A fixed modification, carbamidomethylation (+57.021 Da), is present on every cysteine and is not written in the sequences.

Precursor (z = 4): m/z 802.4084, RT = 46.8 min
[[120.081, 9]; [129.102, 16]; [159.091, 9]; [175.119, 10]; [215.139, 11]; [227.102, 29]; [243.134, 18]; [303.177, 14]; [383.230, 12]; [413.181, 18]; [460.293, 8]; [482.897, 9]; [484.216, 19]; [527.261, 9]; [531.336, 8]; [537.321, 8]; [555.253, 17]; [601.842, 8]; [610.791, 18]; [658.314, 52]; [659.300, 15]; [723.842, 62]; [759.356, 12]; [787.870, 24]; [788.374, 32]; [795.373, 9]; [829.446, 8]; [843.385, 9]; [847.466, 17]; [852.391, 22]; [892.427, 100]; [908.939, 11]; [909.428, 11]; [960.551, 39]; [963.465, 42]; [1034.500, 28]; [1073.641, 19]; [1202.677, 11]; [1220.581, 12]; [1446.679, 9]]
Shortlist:
#1 KAFLAQSTLLESTLEGAPEWAAPHPEEQR (firm, 99%)
Mods: none
Formula: C143H220N38O46
Precursor mass error: +0.0 ppm
Intensity explained: 90%
Measured neutral mass: 3205.604 Da
Residues whose order the peaks leave open: K1-L4, A5-T8, S12-T13, P18-E19, P25-E27
Identified fragments:
m/z 120.081: Imm-F
m/z 159.091: Imm-W
m/z 175.119: y_1
m/z 215.139: internal TL
m/z 227.102: internal PE
m/z 243.134: internal LE
m/z 303.177: y_2
m/z 413.181: internal PEW
m/z 460.293: b_4
m/z 482.897: y_12^3
m/z 484.216: internal APEW
m/z 537.321: b_10^2
m/z 555.253: internal PEWAA
m/z 601.842: b_11^2
m/z 610.791: y_10^2
m/z 658.314: y_5
m/z 723.842: y_12^2
m/z 759.356: y_13^2
m/z 787.870: y_14^2
m/z 788.374: y_14^2 13C
m/z 795.373: y_6
m/z 843.385: y_15-18^2
m/z 847.466: b_8
m/z 852.391: y_15^2
m/z 892.427: y_7
m/z 908.939: y_16^2
m/z 960.551: b_9
m/z 963.465: y_8
m/z 1034.500: y_9
m/z 1073.641: b_10
m/z 1202.677: b_11
m/z 1220.581: y_10
m/z 1446.679: y_12

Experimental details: Sample conditions: run type: standard. Peptides were fragmented with HCD. The sample consists of synthetic peptides.